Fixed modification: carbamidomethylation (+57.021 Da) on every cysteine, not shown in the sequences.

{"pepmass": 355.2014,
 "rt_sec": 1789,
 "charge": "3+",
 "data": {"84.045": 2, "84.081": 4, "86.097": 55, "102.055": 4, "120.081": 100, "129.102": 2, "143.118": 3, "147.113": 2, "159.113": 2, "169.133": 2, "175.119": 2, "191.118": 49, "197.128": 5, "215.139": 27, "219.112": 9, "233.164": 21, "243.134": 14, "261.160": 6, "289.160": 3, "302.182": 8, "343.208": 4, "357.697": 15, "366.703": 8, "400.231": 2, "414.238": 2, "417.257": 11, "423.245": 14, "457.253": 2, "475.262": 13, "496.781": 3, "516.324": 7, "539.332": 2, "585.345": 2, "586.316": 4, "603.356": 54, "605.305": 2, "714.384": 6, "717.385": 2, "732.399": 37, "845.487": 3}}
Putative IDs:
* AFLESVNRK | high, 99%
PTMs: none
Bond coverage: 7 of 8
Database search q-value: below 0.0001
From protein: Dipeptide/oligopeptide ABC transporter periplasmic protein (RAM_41245, A0A9R0P5V1)
Residues: 360-368
Order not shown by the fragments: N7-R8
Fragment assignments: y1 (147.113), y3 (417.257), y4 (516.324), y5 (603.356), y5++ (302.182), y6 (732.399), y6++ (366.703), y7 (845.487), y7++ (423.245), y8++ (496.781), b2 (219.112), y1-H2O (129.102), y3-NH3 (400.231), y5-H2O (585.345), y6-H2O (714.384), y6-H2O++ (357.697), y7-H2O++ (414.238), a2 (191.118), int. LE-CO (215.139), int. FL-CO (233.164), int. LE (243.134), int. FL (261.160), int. SVNR (457.253), E-H2O immonium (84.045), K-NH3 immonium (84.081), L/I immonium (86.097), E immonium (102.055), F immonium (120.081)

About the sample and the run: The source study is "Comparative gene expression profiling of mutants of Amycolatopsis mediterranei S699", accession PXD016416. Biological source: Amycolatopsis mediterranei S699. Digestion was done with trypsin. Run on Q Exactive.